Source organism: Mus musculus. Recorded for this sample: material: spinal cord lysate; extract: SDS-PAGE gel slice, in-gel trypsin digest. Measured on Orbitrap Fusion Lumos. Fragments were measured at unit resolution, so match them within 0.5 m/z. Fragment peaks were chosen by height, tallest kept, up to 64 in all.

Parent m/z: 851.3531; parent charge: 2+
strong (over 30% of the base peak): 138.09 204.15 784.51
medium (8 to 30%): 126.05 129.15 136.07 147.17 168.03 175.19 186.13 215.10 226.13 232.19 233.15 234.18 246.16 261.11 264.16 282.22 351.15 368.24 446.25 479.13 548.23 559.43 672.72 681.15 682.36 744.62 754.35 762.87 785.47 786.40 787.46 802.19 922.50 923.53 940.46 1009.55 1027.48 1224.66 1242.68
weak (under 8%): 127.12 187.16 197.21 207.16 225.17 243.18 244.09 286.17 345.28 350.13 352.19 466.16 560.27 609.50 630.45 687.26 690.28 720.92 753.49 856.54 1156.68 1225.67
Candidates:
* GSHS[Phospho]QSSS[Phospho]PGALTLGR, probability 0.45
* GS[Phospho]HSQSSS[Phospho]PGALTLGR, probability 0.20
* GSHS[Phospho]QSS[Phospho]SPGALTLGR, probability 0.10
* GSHS[Phospho]QS[Phospho]SSPGALTLGR, probability 0.10
Localization is not certain.
Source protein: Synapsin-1 (Syn1, O88935); Location: 431-446; Organism: Mus musculus; Measured neutral mass: 1700.692 Da
Ion assignments under the best match: y1 (175.19) | y2 (232.19) | y3 (345.28) | y4 (446.25) | y5 (559.43) | y6 (630.45) | y8 (784.51) | b3 (282.22) | y2-NH3 (215.10) | y10-H3PO4 (940.46) | y11-H3PO4 (1027.48) | b3-H2O (264.16) | b4-H3PO4 (351.15) | b5-H3PO4 (479.13) | y8 isotope (785.47)